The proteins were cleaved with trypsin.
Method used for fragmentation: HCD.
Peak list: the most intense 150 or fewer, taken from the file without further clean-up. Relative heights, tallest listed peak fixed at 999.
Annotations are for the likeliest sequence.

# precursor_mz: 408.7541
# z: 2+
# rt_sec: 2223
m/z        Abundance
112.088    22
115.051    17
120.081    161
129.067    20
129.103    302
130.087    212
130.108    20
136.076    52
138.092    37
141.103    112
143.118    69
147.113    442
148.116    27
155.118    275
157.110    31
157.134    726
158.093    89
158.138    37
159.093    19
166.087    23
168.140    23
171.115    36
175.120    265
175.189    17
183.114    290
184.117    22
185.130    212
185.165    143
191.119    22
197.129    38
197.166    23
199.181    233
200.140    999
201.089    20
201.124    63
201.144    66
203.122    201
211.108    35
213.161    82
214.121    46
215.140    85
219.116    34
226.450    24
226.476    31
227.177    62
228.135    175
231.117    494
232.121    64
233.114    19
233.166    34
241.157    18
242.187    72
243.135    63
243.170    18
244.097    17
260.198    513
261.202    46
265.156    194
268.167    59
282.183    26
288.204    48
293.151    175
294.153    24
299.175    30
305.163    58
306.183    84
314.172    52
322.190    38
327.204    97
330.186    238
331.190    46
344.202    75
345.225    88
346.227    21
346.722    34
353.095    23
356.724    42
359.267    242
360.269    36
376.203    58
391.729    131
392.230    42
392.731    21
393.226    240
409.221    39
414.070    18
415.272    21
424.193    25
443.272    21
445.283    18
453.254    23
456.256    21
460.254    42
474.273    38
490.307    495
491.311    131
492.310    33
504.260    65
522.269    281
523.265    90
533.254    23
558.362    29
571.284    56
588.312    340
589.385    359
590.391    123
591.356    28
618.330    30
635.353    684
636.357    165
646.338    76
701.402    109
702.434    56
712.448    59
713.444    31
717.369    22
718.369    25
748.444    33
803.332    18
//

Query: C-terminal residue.
K = lysine.

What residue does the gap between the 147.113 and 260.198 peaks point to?
Peak-to-peak difference 113.085; matches leucine or isoleucine (L/I), residue mass 113.084.

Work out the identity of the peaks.
y(1)-18 129.103, y(1)-17 130.087, y(1)-18+i 130.108, y(1) 147.113, y(1)+i 148.116, a(2) 200.140, a(2)+i 201.144, b(2)-17 211.108, b(2) 228.135, y(2)-18 242.187, y(2)-17 243.170, y(2) 260.198, y(2)+i 261.202, b(3) 327.204, VMV internal 330.186, VMV internal+i 331.190, LVM internal 344.202, y(3) 359.267, y(3)+i 360.269, LVMV internal 443.272, y(4) 490.307, y(4)+i 491.311, y(4)+2i 492.310

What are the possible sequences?
NLVMVLK
Confidence: 0.98
Other contenders: none found

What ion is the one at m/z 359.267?
m/z: 359.267 | Ion: y(3) | Description: the last 3 residues (VLK), charge 1+

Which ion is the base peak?
Peak m/z 200.140 -> a(2): the first 2 residues (NL), charge 1+, minus CO.

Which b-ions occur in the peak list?
b2 and b3.